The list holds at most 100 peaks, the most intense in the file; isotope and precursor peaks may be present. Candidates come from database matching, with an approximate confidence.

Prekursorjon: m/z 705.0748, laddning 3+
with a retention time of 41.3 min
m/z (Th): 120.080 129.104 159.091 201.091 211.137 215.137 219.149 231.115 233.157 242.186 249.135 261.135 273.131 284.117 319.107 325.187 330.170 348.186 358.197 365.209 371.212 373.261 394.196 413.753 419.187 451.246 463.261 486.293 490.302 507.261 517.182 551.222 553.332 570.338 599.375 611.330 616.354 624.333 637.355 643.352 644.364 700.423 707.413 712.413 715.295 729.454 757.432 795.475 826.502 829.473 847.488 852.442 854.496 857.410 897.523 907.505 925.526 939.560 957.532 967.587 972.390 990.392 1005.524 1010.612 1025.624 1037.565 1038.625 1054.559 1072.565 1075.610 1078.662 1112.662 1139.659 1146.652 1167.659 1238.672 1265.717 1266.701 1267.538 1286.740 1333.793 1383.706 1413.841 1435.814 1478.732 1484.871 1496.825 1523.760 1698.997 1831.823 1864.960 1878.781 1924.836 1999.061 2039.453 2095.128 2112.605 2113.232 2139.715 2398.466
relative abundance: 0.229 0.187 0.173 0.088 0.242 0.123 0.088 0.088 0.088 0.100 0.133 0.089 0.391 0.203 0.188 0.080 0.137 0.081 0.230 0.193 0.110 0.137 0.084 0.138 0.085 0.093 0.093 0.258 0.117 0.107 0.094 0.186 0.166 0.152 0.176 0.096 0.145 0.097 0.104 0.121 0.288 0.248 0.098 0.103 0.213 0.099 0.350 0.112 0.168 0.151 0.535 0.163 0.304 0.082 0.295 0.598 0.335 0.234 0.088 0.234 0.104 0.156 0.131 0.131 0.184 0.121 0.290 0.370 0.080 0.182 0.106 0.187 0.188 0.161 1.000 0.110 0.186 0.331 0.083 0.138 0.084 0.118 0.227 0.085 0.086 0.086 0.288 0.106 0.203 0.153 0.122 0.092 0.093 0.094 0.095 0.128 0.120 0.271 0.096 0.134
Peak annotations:
120.080 → F immonium
211.137 → b_2
261.135 → y_2
348.186 → int VFT
358.197 → y_3
486.293 → y_4
490.302 → int FTLK
553.332 → b_5
599.375 → y_5
700.423 → y_6
707.413 → b_13^2
757.432 → b_7
826.502 → a_8
829.473 → y_7-H2O
847.488 → y_7
854.496 → b_8
967.587 → b_9
1010.612 → a_10
1038.625 → b_10
1075.610 → y_9
1139.659 → a_11
1146.652 → y_10
1167.659 → b_11
1266.701 → b_12
1413.841 → b_13
1496.825 → b_14-H2O
1698.997 → y_15-H2O
2113.232 → prec
Proposed peptide: IPVSRGFPIAEVFTLKPLE, probability 99%
Modifications: none
Theoretical neutral mass: 2112.1983 Da
Mass error: +2.0 ppm
Share of listed intensity explained: 40%
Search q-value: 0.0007

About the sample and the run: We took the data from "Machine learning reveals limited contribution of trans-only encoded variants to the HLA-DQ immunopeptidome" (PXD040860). Organism of origin: Homo sapiens. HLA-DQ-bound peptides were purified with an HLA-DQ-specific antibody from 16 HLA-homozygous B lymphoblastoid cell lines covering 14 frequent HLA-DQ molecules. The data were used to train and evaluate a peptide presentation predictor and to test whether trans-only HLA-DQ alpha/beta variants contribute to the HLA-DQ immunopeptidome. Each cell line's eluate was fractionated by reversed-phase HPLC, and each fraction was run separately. The sample: run type: fraction series; strain: IHW09013; material: HLA-homozygous B lymphoblastoid cells; medium: RPMI with 15% fetal bovine serum and sodium pyruvate; extract: HLA-DQ-bound peptides (SPVL3 antibody affinity eluate); fraction: RP-HPLC fraction 27. Protease: none. Source instrument: TripleTOF 5600.